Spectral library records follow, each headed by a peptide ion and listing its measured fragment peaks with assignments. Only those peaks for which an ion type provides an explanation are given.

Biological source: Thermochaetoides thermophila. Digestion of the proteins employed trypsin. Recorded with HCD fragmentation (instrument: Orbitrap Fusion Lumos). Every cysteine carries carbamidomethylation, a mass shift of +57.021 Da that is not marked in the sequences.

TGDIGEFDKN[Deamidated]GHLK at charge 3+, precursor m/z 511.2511
1145.558: 286 = y10
1127.548: 56 = y10-H2O
1088.534: 59 = y9
959.494: 316 = y8
941.484: 59 = y8-H2O
812.427: 210 = y7
794.416: 42 = y7-H2O
715.849: 971 = y13²⁺
706.844: 172 = y13-H2O²⁺
697.399: 239 = y6
687.338: 648 = y12²⁺
678.830: 94 = y12-NH3²⁺
678.334: 57 = y12-H2O²⁺
629.825: 712 = y11²⁺
620.820: 95 = y11-H2O²⁺
573.283: 999 = y10²⁺
569.304: 422 = y5
564.278: 122 = y10-H2O²⁺
544.773: 59 = y9²⁺
535.767: 64 = y9-H2O²⁺
506.227: 43 = int. FDKN[Deamidated]
505.247: 59 = parent-H2O³⁺
480.251: 222 = y8²⁺
454.277: 301 = y4
449.167: 67 = int. GEFD
423.199: 55 = int. N[Deamidated]GHL
415.182: 41 = int. DIGE
406.716: 41 = y7²⁺
397.256: 53 = y3
387.188: 46 = b4
359.193: 97 = a4
349.203: 48 = y6²⁺
343.161: 44 = int. GDIG
310.115: 45 = int. N[Deamidated]GH
300.155: 51 = int. IGE
286.140: 79 = int. GDI
274.103: 749 = b3
260.197: 204 = y2
256.093: 118 = b3-H2O
229.118: 93 = int. DI
201.123: 332 = int. DI-CO
187.071: 97 = int. GE
Chance of being right: 99%

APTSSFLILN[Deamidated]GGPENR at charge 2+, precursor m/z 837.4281
1505.759: 215 = y14
1404.711: 214 = y13
1317.679: 205 = y12
1299.669: 26 = y12-H2O
1230.647: 324 = y11
1083.579: 505 = y10
970.495: 633 = y9
930.530: 27 = b9
857.411: 988 = y8
840.385: 40 = y8-NH3
839.399: 36 = y8-H2O
828.424: 31 = parent-H2O²⁺
817.446: 126 = b8
801.908: 54 = y15²⁺
799.434: 43 = b8-H2O
789.450: 53 = a8
744.327: 822 = y7
727.300: 62 = y7-NH3
726.316: 41 = y7-H2O
704.361: 150 = b7
686.351: 74 = b7-H2O
676.366: 101 = a7
659.341: 40 = y12²⁺
633.324: 106 = int. PTSSFL
629.300: 999 = y6
612.274: 29 = y6-NH3
591.277: 86 = b6
573.267: 98 = b6-H2O
572.278: 79 = y5
563.282: 67 = a6
555.254: 46 = y5-NH3
520.239: 40 = int. PTSSF
515.256: 47 = y4
444.209: 40 = b5
435.224: 31 = int. SSFL
426.198: 79 = b5-H2O
416.213: 26 = a5
373.172: 38 = int. PTSS
357.176: 52 = b4
348.191: 30 = int. SFL
339.166: 47 = b4-H2O
322.139: 29 = int. SSF
304.129: 38 = int. SSF-H2O
289.161: 148 = y2
286.139: 54 = int. PTS
270.144: 94 = b3
268.129: 95 = int. PTS-H2O
252.134: 40 = b3-H2O
199.107: 78 = int. PT
Chance of being right: 99%

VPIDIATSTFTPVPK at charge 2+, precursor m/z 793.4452
1390.760: 242 = y13+i
1389.754: 193 = y13
1276.673: 458 = y12
1259.672: 50 = y12-H2O+i
1258.660: 46 = y12-H2O
1161.647: 216 = y11
1146.601: 27 = b11
1128.593: 77 = b11-H2O
1048.563: 600 = y10
1030.546: 76 = y10-H2O
977.527: 393 = y9
880.474: 34 = b9-H2O
876.479: 207 = y8
789.447: 68 = y7
743.909: 118 = y14²⁺
710.406: 28 = b7
692.396: 28 = b7-H2O
611.337: 51 = int. PIDIAT
609.359: 79 = b6
541.333: 102 = y5
538.322: 160 = b5
510.329: 172 = a5
510.291: 146 = int. PIDIA
440.286: 405 = y4
439.254: 197 = int. PIDI
425.239: 429 = b4
350.171: 29 = int. TFT
326.171: 735 = int. PID
310.213: 65 = b3
300.155: 64 = int. DIA
298.177: 29 = int. TPV
244.165: 999 = y2
229.118: 69 = int. ID
226.155: 151 = y2-H2O
211.144: 133 = int. PI
201.122: 33 = int. ID-CO
197.128: 413 = b2
183.149: 321 = int. PI-CO
Chance of being right: 99%